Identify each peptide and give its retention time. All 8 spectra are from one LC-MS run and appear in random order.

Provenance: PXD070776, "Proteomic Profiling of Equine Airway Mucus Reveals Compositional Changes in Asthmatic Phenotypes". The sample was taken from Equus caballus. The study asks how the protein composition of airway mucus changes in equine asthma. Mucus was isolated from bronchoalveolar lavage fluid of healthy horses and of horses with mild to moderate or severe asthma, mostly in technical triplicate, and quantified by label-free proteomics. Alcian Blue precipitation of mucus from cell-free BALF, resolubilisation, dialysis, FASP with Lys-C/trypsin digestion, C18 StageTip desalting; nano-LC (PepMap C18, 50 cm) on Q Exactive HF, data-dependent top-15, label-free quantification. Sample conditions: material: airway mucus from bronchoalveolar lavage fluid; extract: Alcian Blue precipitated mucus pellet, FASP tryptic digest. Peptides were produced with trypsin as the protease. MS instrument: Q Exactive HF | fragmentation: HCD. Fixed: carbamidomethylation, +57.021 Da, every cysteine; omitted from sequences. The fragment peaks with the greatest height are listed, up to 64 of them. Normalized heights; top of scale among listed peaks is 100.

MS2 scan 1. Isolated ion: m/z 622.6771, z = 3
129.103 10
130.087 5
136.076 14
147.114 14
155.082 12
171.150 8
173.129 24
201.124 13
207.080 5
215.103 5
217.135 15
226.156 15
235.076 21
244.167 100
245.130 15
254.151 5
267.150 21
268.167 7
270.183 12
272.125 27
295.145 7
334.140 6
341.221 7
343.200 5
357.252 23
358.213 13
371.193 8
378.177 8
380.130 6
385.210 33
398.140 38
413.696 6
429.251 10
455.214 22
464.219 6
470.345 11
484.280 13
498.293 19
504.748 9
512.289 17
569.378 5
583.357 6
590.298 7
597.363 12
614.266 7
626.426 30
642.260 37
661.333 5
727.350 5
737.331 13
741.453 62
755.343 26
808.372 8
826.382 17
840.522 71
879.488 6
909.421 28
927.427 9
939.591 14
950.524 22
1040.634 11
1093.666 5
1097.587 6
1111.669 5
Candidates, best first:
  M(+15.99)SYPFLATVVDGVLLPK (99%)
Peak identities:
129.103 10 y1-H2O
130.087 5 y1-NH3
136.076 14 immonium Y
147.114 14 y1
155.082 12 ?
171.150 8 ?
173.129 24 int(TV-CO)
201.124 13 int(TV)
207.080 5 a2
215.103 5 int(VD)
217.135 15 int(PF-CO)
226.156 15 y2-H2O
235.076 21 b2
244.167 100 y2
245.130 15 int(PF)
254.151 5 ?
267.150 21 ?
268.167 7 ?
270.183 12 int(GVL)
272.125 27 int(VDG)
295.145 7 ?
334.140 6 b3-CH4SO
341.221 7 ?
343.200 5 ?
357.252 23 y3
358.213 13 int(PFL)
371.193 8 int(VVDG)
378.177 8 ?
380.130 6 b3-H2O
385.210 33 int(DGVL)
398.140 38 b3
413.696 6 ?
429.251 10 int(PFLA)
455.214 22 ?
464.219 6 ?
470.345 11 ?
484.280 13 ?
498.293 19 ?
504.748 9 ?
512.289 17 ?
569.378 5 ?
583.357 6 ?
590.298 7 ?
597.363 12 ?
614.266 7 a5
626.426 30 y6
642.260 37 b5
661.333 5 ?
727.350 5 a6
737.331 13 b6-H2O
741.453 62 y7
755.343 26 b6
808.372 8 b7-H2O
826.382 17 b7
840.522 71 y8
879.488 6 ?
909.421 28 b8-H2O
927.427 9 b8
939.591 14 y9
950.524 22 ?
1040.634 11 y10
1093.666 5 y11-H2O
1097.587 6 ?
1111.669 5 y11
RT: 46.3 min

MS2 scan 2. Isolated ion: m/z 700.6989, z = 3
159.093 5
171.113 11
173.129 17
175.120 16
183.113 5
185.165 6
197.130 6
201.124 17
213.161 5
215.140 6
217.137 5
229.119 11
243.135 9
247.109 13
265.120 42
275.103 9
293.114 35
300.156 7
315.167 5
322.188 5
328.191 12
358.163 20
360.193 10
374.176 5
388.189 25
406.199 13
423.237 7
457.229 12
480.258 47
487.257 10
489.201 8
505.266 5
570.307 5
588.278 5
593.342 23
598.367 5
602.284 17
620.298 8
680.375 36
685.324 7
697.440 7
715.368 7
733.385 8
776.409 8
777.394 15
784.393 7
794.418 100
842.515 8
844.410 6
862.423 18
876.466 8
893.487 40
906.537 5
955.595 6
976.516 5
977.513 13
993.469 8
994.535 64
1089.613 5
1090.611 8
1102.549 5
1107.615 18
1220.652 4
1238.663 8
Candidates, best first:
  EYIVDLEMLTVNSLGTFR (99%)
Peak identities:
159.093 5 ?
171.113 11 int(LG)
173.129 17 int(TV-CO)
175.120 16 y1
183.113 5 int(TV-H2O)
185.165 6 int(IV-CO)
197.130 6 int(LT-H2O)
201.124 17 int(TV)
213.161 5 int(IV)
215.140 6 int(LT)
217.137 5 ?
229.119 11 int(DL)
243.135 9 int(LE)
247.109 13 ?
265.120 42 a2
275.103 9 b2-H2O
293.114 35 b2
300.156 7 ?
315.167 5 int(TVN)
322.188 5 y2
328.191 12 int(IVD)
358.163 20 int(DLE)
360.193 10 ?
374.176 5 int(LEM)
388.189 25 b3-H2O
406.199 13 b3
423.237 7 y3
457.229 12 int(VDLE)
480.258 47 y4
487.257 10 b4-H2O
489.201 8 int(DLEM)
505.266 5 b4
570.307 5 ?
588.278 5 ?
593.342 23 y5
598.367 5 ?
602.284 17 b5-H2O
620.298 8 b5
680.375 36 y6
685.324 7 ?
697.440 7 ?
715.368 7 b6-H2O
733.385 8 b6
776.409 8 y7-H2O
777.394 15 y7-NH3
784.393 7 ?
794.418 100 y7
842.515 8 ?
844.410 6 b7-H2O
862.423 18 b7
876.466 8 y8-NH3
893.487 40 y8
906.537 5 ?
955.595 6 ?
976.516 5 y9-H2O
977.513 13 y9-NH3
993.469 8 b8
994.535 64 y9
1089.613 5 y10-H2O
1090.611 8 ?
1102.549 5 ?
1107.615 18 y10
1220.652 4 y11-H2O
1238.663 8 y11
RT: 47.2 min

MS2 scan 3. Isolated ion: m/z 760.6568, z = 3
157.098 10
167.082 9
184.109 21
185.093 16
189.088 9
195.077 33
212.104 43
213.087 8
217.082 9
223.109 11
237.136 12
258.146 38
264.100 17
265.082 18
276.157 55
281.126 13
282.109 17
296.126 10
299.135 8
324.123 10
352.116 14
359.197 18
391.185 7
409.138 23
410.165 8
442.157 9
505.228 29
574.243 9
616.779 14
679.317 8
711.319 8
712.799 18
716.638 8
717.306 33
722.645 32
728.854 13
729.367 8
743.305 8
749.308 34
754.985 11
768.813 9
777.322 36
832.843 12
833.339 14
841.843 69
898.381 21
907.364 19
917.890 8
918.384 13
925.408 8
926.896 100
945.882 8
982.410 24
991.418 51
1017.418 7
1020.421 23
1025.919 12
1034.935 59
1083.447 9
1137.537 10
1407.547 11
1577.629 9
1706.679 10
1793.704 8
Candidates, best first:
  NPSEGLEENYCRNPDNDEK (99%)
Peak identities:
157.098 10 int(PS-CO)
167.082 9 int(PS-H2O)
184.109 21 a2
185.093 16 int(PS)
189.088 9 int(SE-CO)
195.077 33 b2-NH3
212.104 43 b2
213.087 8 int(PD)
217.082 9 int(SE)
223.109 11 ?
237.136 12 ?
258.146 38 y2-H2O
264.100 17 ?
265.082 18 ?
276.157 55 y2
281.126 13 b3-H2O
282.109 17 b3-NH3
296.126 10 ?
299.135 8 b3
324.123 10 ?
352.116 14 ?
359.197 18 ?
391.185 7 y3
409.138 23 ?
410.165 8 b4-H2O
442.157 9 int(PDND)
505.228 29 y4
574.243 9 y9²⁺
616.779 14 ?
679.317 8 ?
711.319 8 ?
712.799 18 y11²⁺
716.638 8 ?
717.306 33 y6
722.645 32 y18³⁺
728.854 13 ?
729.367 8 ?
743.305 8 ?
749.308 34 ?
754.985 11 p-NH3³⁺
768.813 9 y12-NH3²⁺
777.322 36 y12²⁺
832.843 12 y13-H2O²⁺
833.339 14 y13-H2O²⁺ isotope
841.843 69 y13²⁺
898.381 21 y14²⁺
907.364 19 ?
917.890 8 y15-H2O²⁺
918.384 13 y15-NH3²⁺
925.408 8 ?
926.896 100 y15²⁺
945.882 8 ?
982.410 24 y16-H2O²⁺
991.418 51 y16²⁺
1017.418 7 ?
1020.421 23 ?
1025.919 12 y17-H2O²⁺
1034.935 59 y17²⁺
1083.447 9 ?
1137.537 10 ?
1407.547 11 ?
1577.629 9 ?
1706.679 10 ?
1793.704 8 ?
RT: 19.1 min

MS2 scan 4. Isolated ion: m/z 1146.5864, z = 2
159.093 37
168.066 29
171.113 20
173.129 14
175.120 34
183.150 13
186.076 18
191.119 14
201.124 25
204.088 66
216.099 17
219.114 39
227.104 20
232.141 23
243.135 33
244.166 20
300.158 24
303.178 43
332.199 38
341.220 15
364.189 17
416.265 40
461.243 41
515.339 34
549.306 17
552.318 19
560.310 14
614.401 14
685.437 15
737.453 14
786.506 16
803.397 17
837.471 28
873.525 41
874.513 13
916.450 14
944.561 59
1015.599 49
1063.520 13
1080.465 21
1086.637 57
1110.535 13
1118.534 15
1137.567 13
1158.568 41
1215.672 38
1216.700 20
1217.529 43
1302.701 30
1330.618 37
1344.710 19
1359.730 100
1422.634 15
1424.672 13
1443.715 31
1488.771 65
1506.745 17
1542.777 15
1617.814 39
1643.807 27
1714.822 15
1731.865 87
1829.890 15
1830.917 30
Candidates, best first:
  SLYVSVTVILHSGSDMVEAER (98%)
Peak identities:
159.093 37 ?
168.066 29 ?
171.113 20 ?
173.129 14 a2
175.120 34 y1
183.150 13 ?
186.076 18 ?
191.119 14 ?
201.124 25 b2
204.088 66 ?
216.099 17 ?
219.114 39 ?
227.104 20 ?
232.141 23 ?
243.135 33 ?
244.166 20 ?
300.158 24 ?
303.178 43 ?
332.199 38 ?
341.220 15 ?
364.189 17 b3
416.265 40 ?
461.243 41 ?
515.339 34 ?
549.306 17 ?
552.318 19 ?
560.310 14 ?
614.401 14 ?
685.437 15 ?
737.453 14 ?
786.506 16 ?
803.397 17 ?
837.471 28 ?
873.525 41 ?
874.513 13 ?
916.450 14 ?
944.561 59 b9-H2O
1015.599 49 ?
1063.520 13 ?
1080.465 21 y10
1086.637 57 ?
1110.535 13 ?
1118.534 15 ?
1137.567 13 p-H2O²⁺
1158.568 41 ?
1215.672 38 ?
1216.700 20 ?
1217.529 43 y11
1302.701 30 ?
1330.618 37 y12
1344.710 19 ?
1359.730 100 ?
1422.634 15 ?
1424.672 13 ?
1443.715 31 y13
1488.771 65 ?
1506.745 17 ?
1542.777 15 y14
1617.814 39 ?
1643.807 27 y15
1714.822 15 ?
1731.865 87 ?
1829.890 15 y17
1830.917 30 ?
Probable co-eluting peptide: AFLEVNEEGSEAAASTAVVIAGR, 2+, precursor 1146.09. Ions: 219.114 (b2), 232.141 (y2), 303.178 (y3), 332.199 (b3), 416.265 (y4), 461.243 (b4), 560.310 (b5), 614.401 (y6), 685.437 (y7), 803.397 (b7), 873.525 (y9), 1015.599 (y11), 1086.637 (y12), 1215.672 (y13), 1302.701 (y14), 1359.730 (y15), 1488.771 (y16), 1617.814 (y17), 1731.865 (y18)
RT: 42.0 min

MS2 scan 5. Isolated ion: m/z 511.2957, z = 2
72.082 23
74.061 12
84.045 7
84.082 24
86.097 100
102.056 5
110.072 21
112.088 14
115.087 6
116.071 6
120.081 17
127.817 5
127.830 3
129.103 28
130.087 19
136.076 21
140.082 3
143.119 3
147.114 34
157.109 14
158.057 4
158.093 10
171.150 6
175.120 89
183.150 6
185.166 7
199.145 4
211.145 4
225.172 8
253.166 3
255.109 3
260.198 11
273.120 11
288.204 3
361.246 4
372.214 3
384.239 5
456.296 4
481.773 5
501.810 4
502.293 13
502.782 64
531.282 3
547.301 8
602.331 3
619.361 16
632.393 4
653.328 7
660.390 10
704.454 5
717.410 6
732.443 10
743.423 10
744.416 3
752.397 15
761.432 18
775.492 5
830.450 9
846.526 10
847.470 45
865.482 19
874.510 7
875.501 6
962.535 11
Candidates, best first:
  RLVSYLDR (99%)
Peak identities:
72.082 23 immonium V
74.061 12 ?
84.045 7 ?
84.082 24 ?
86.097 100 immonium L/I
102.056 5 ?
110.072 21 ?
112.088 14 immonium R-NH3
115.087 6 ?
116.071 6 ?
120.081 17 ?
127.817 5 ?
127.830 3 ?
129.103 28 ?
130.087 19 ?
136.076 21 immonium Y
140.082 3 ?
143.119 3 ?
147.114 34 ?
157.109 14 y1-H2O
158.057 4 ?
158.093 10 y1-NH3
171.150 6 ?
175.120 89 y1
183.150 6 ?
185.166 7 ?
199.145 4 ?
211.145 4 ?
225.172 8 ?
253.166 3 b2-NH3
255.109 3 ?
260.198 11 ?
273.120 11 y2-NH3
288.204 3 ?
361.246 4 ?
372.214 3 ?
384.239 5 ?
456.296 4 b4
481.773 5 ?
501.810 4 ?
502.293 13 p-H2O²⁺
502.782 64 p-NH3²⁺
531.282 3 ?
547.301 8 ?
602.331 3 b5-NH3
619.361 16 b5
632.393 4 ?
653.328 7 y5
660.390 10 ?
704.454 5 ?
717.410 6 ?
732.443 10 b6
743.423 10 ?
744.416 3 ?
752.397 15 y6
761.432 18 ?
775.492 5 ?
830.450 9 b7-NH3
846.526 10 ?
847.470 45 b7
865.482 19 y7
874.510 7 ?
875.501 6 ?
962.535 11 ?
RT: 21.4 min

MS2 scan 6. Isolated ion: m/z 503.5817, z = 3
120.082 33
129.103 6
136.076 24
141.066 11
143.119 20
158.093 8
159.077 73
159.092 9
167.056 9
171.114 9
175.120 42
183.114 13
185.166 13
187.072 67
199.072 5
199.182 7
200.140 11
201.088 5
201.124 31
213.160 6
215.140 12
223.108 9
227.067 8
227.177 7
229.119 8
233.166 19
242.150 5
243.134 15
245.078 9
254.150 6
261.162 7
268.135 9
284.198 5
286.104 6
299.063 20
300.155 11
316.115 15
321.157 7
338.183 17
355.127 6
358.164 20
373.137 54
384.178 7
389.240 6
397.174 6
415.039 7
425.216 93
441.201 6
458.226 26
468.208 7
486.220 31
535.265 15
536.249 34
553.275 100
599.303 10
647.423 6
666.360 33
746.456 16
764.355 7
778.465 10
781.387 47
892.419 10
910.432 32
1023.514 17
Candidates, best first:
  DAEGILEDLQSYR (99%)
Peak identities:
120.082 33 ?
129.103 6 ?
136.076 24 immonium Y
141.066 11 ?
143.119 20 int(GI-CO)
158.093 8 y1-NH3
159.077 73 a2
159.092 9 ?
167.056 9 ?
171.114 9 int(GI)
175.120 42 y1
183.114 13 ?
185.166 13 ?
187.072 67 b2
199.072 5 ?
199.182 7 int(IL-CO)
200.140 11 ?
201.088 5 int(AE)
201.124 31 int(DL-CO)
213.160 6 ?
215.140 12 int(LE-CO)
223.108 9 ?
227.067 8 int(ED-H2O)
227.177 7 int(IL)
229.119 8 int(DL)
233.166 19 ?
242.150 5 int(LQ)
243.134 15 int(LE)
245.078 9 int(ED)
254.150 6 ?
261.162 7 ?
268.135 9 y4-H2O²⁺
284.198 5 int(GIL)
286.104 6 ?
299.063 20 ?
300.155 11 int(EGI)
316.115 15 b3
321.157 7 y2-NH3
338.183 17 y2
355.127 6 b4-H2O
358.164 20 int(LED)
373.137 54 b4
384.178 7 ?
389.240 6 ?
397.174 6 ?
415.039 7 ?
425.216 93 y3
441.201 6 ?
458.226 26 a5
468.208 7 b5-H2O
486.220 31 b5
535.265 15 y4-H2O
536.249 34 y4-NH3
553.275 100 y4
599.303 10 b6
647.423 6 ?
666.360 33 y5
746.456 16 ?
764.355 7 y6-NH3
778.465 10 ?
781.387 47 y6
892.419 10 y7-H2O
910.432 32 y7
1023.514 17 y8
RT: 41.3 min

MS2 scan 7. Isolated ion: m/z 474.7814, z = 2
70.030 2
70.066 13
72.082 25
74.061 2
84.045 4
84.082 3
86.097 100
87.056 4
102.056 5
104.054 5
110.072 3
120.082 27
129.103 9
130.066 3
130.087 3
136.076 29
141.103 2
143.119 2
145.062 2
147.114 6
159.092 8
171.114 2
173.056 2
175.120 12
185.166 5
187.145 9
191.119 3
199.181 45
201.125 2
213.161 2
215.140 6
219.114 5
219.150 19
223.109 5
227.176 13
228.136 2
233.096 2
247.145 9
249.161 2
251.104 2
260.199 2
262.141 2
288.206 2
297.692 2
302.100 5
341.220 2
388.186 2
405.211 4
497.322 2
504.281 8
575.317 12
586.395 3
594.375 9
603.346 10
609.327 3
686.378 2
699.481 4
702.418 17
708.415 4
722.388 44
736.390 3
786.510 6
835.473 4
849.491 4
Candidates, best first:
  LIFAVTER (99%)
Peak identities:
70.030 2 ?
70.066 13 ?
72.082 25 immonium V
74.061 2 immonium T
84.045 4 immonium E-H2O
84.082 3 ?
86.097 100 immonium L/I
87.056 4 ?
102.056 5 immonium E
104.054 5 ?
110.072 3 ?
120.082 27 immonium F
129.103 9 ?
130.066 3 ?
130.087 3 ?
136.076 29 ?
141.103 2 ?
143.119 2 int(AV-CO)
145.062 2 ?
147.114 6 ?
159.092 8 ?
171.114 2 int(AV)
173.056 2 ?
175.120 12 y1
185.166 5 ?
187.145 9 ?
191.119 3 int(FA-CO)
199.181 45 a2
201.125 2 int(VT)
213.161 2 ?
215.140 6 ?
219.114 5 int(FA)
219.150 19 ?
223.109 5 ?
227.176 13 b2
228.136 2 ?
233.096 2 ?
247.145 9 ?
249.161 2 ?
251.104 2 ?
260.199 2 ?
262.141 2 ?
288.206 2 ?
297.692 2 ?
302.100 5 ?
341.220 2 ?
388.186 2 y3-NH3
405.211 4 y3
497.322 2 ?
504.281 8 y4
575.317 12 y5
586.395 3 ?
594.375 9 ?
603.346 10 ?
609.327 3 ?
686.378 2 ?
699.481 4 ?
702.418 17 ?
708.415 4 ?
722.388 44 y6
736.390 3 ?
786.510 6 ?
835.473 4 y7
849.491 4 ?
RT: 29.9 min

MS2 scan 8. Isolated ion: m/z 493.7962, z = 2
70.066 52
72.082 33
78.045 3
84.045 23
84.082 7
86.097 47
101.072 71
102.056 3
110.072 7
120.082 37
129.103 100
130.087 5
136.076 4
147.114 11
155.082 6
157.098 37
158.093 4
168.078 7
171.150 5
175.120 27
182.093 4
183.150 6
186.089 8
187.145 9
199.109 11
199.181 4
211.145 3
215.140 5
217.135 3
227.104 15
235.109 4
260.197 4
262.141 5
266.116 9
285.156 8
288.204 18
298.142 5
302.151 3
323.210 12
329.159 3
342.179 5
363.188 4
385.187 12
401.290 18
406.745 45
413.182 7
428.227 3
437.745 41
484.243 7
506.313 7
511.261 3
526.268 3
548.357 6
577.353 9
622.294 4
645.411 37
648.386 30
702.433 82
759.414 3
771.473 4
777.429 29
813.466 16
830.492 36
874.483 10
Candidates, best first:
  GVQGPFLIR (99%)
Peak identities:
70.066 52 immonium P
72.082 33 immonium V
78.045 3 ?
84.045 23 immonium Q-NH3
84.082 7 ?
86.097 47 immonium L/I
101.072 71 immonium Q
102.056 3 ?
110.072 7 ?
120.082 37 immonium F
129.103 100 a2
130.087 5 ?
136.076 4 ?
147.114 11 ?
155.082 6 int(GP)
157.098 37 b2
158.093 4 y1-NH3
168.078 7 ?
171.150 5 ?
175.120 27 y1
182.093 4 ?
183.150 6 ?
186.089 8 int(QG)
187.145 9 ?
199.109 11 ?
199.181 4 ?
211.145 3 ?
215.140 5 ?
217.135 3 ?
227.104 15 ?
235.109 4 ?
260.197 4 ?
262.141 5 ?
266.116 9 ?
285.156 8 b3
288.204 18 y2
298.142 5 ?
302.151 3 int(GPF)
323.210 12 y5²⁺
329.159 3 ?
342.179 5 b4
363.188 4 ?
385.187 12 ?
401.290 18 y3
406.745 45 ?
413.182 7 ?
428.227 3 ?
437.745 41 ?
484.243 7 ?
506.313 7 ?
511.261 3 ?
526.268 3 ?
548.357 6 y4
577.353 9 ?
622.294 4 ?
645.411 37 y5
648.386 30 ?
702.433 82 y6
759.414 3 ?
771.473 4 ?
777.429 29 ?
813.466 16 y7-NH3
830.492 36 y7
874.483 10 ?
RT: 30.1 min